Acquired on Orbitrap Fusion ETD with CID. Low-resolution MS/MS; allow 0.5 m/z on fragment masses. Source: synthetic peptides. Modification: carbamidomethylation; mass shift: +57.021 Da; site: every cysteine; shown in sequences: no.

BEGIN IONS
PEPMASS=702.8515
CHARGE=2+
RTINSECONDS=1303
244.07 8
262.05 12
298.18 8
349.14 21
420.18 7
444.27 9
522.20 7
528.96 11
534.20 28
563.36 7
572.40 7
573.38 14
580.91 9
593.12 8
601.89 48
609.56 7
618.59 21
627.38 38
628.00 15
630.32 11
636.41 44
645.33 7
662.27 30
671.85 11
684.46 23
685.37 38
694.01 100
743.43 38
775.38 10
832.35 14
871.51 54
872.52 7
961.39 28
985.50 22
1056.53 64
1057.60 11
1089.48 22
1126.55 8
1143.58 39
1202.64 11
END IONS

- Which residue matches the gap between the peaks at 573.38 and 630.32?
  The difference is 56.94, which corresponds to glycine (G), residue mass 57.02.

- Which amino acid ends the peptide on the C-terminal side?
  D, aspartate.

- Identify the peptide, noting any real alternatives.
  1. TTLKEGLQNASQD - 99%

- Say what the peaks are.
  694.01 precursor-H2O++, 1056.53 b10, 871.51 b8, 601.89 y11++, 636.41 b12++, 1143.58 b11, 743.43 b7, 662.27 y6, 961.39 y9, 534.20 y5, 985.50 b9, 1089.48 y10, 349.14 y3, 832.35 y8, 573.38 b5, 262.05 y2, 630.32 b6, 1057.60 b10 M+1, 1202.64 y11, 528.96 b10++, 775.38 y7, 444.27 b4, 244.07 y2-H2O, 1126.55 b11-NH3, 298.18 b3-H2O, 563.36 b11-H2O++, 420.18 y4, 645.33 y6-NH3, 872.52 b8 M+1, 572.40 b11++

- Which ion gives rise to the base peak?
  m/z 694.01 = precursor-H2O++; the whole peptide after loss of water.

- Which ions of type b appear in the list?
  b4, b5, b6, b7, b8, b9, b10, b11 and b12.